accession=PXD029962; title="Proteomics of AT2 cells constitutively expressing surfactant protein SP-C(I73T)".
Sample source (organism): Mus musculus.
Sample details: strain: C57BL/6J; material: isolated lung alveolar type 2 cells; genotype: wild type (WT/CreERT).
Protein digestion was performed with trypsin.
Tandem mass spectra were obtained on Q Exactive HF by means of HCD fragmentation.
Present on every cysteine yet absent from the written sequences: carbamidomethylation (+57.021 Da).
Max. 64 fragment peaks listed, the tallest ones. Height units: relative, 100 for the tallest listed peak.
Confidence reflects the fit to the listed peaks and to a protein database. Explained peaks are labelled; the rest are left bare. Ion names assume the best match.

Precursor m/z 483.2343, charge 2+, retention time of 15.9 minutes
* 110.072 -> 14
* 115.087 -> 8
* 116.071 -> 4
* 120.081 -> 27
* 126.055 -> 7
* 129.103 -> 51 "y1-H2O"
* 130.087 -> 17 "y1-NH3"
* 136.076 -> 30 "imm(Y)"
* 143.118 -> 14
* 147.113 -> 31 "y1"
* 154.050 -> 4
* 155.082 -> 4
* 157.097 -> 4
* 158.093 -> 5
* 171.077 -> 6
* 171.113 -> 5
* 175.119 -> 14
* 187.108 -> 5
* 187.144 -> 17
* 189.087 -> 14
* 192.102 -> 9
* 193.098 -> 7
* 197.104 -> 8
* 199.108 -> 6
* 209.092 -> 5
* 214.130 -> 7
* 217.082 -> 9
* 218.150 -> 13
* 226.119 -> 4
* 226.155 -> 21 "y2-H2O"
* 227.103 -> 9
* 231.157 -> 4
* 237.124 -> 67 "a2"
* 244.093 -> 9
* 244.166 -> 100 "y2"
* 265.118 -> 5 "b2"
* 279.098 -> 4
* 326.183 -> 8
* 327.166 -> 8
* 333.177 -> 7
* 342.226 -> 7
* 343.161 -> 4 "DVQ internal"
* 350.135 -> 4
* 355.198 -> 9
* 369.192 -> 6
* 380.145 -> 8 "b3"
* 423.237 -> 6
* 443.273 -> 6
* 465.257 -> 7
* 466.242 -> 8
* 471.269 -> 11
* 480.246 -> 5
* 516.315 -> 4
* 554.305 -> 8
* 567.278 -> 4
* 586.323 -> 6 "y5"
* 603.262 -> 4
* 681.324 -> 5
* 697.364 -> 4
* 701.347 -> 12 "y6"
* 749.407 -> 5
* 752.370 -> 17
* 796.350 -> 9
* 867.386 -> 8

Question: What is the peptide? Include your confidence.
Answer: TYDVQDPK
P(correct): 0.95
Further peaks fit a co-eluting peptide: GRKEPEFDDEPK [z=3] - 214.13 b2 | 342.23 b3 | 471.27 b4 | 603.26 y5 | 697.36 b6